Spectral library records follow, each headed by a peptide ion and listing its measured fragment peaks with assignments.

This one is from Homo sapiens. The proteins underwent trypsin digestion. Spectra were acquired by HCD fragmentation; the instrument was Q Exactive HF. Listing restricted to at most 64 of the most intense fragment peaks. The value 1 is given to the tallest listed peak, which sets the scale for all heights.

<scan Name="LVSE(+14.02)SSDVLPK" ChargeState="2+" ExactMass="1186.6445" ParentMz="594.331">
<mz>110.071 120.081 129.102 130.086 136.076 147.113 157.134 175.119 185.130 185.165 186.126 187.108 201.124 203.102 213.087 213.160 215.139 226.157 231.098 241.085 243.136 244.167 249.161 251.150 282.182 293.117 300.194 302.141 357.252 389.167 456.323 465.242 502.198 520.198 576.273 577.266 583.247 591.268 601.258 602.271 603.297 619.265 623.285 633.289 645.322 651.350 654.338 658.380 687.325 705.334 714.338 719.882 732.363 733.354 745.417 747.357 765.365 770.354 784.408 888.473 898.449 975.509 1011.509 1074.569</mz>
<abundance>0.06 0.06 0.21 0.07 0.24 0.13 0.22 0.05 0.07 1.00 0.04 0.05 0.05 0.11 0.05 0.31 0.05 0.05 0.14 0.04 0.04 0.41 0.08 0.06 0.04 0.05 0.06 0.05 0.13 0.04 0.07 0.06 0.06 0.06 0.15 0.05 0.04 0.06 0.13 0.04 0.04 0.12 0.05 0.04 0.04 0.10 0.04 0.07 0.05 0.04 0.08 0.04 0.12 0.04 0.33 0.04 0.04 0.04 0.05 0.12 0.04 0.91 0.04 0.08</abundance>
<label>"" "" "y1-H2O" "y1-NH3" "" "y1" "" "" "" "a2" "" "internal VS" "" "internal SE(+14.02)-CO" "internal SE(+14.02)-H2O" "b2" "" "y2-H2O" "internal SE(+14.02)" "" "" "y2" "" "" "b3-H2O" "" "b3" "" "y3" "internal SSDV" "y4" "" "" "" "" "" "" "" "" "" "" "" "" "" "" "" "" "y6" "" "" "b7-H2O" "" "" "" "y7" "" "" "" "" "y8" "" "y9" "" "y10"</label>
</scan>
Chance of being right: 90%